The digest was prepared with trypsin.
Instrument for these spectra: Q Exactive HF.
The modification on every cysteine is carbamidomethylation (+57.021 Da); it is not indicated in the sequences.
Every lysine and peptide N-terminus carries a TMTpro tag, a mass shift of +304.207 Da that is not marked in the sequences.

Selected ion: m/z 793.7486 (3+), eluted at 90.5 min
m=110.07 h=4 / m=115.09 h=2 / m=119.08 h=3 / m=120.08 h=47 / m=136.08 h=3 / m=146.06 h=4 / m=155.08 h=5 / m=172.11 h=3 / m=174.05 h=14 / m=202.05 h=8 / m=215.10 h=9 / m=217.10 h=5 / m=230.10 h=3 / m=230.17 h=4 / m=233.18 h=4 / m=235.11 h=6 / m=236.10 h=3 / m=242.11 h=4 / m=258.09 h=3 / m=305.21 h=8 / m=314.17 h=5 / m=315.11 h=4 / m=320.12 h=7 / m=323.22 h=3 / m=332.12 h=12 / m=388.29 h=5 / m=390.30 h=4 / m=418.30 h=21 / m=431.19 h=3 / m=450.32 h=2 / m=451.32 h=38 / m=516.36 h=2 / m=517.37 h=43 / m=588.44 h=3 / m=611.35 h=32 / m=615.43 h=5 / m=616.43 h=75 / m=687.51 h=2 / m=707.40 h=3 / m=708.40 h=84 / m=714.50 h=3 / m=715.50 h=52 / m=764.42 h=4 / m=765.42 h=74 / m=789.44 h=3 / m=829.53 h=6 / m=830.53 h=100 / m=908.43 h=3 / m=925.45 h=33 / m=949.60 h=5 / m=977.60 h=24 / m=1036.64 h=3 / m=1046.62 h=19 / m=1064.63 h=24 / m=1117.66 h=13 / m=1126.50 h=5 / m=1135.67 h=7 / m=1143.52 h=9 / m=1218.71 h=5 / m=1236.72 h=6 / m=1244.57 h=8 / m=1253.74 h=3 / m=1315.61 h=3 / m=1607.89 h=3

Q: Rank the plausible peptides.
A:
- LVVVDFSATW(diox)CGPCK | 90%

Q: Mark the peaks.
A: b5 at 830.53 | y3 at 708.40 | b3 at 616.43 | y4 at 765.42 | b4 at 715.50 | F immonium at 120.08 | b2 at 517.37 | y1 at 451.32 | y5 at 925.45 | y2 at 611.35 | b6 at 977.60 | b7 at 1064.63 | b1 at 418.30 | b7-H2O at 1046.62 | b8-H2O at 1117.66 | y6 at 1143.52 | internal VD at 215.10 | y7 at 1244.57 | intact tag at 305.21 | internal TW(diox) at 320.12 | b8 at 1135.67 | internal FS at 235.11 | b9 at 1236.72 | a6 at 949.60 | b9-H2O at 1218.71 | y6-NH3 at 1126.50 | internal GP at 155.08 | internal VVD at 314.17 | internal FS-H2O at 217.10 | a1 at 390.30 | internal CGP at 315.11 | y5-NH3 at 908.43 | a3 at 588.44 | internal PC at 258.09 | internal PC-CO at 230.10 | y8 at 1315.61 | a7 at 1036.64 | a4 at 687.51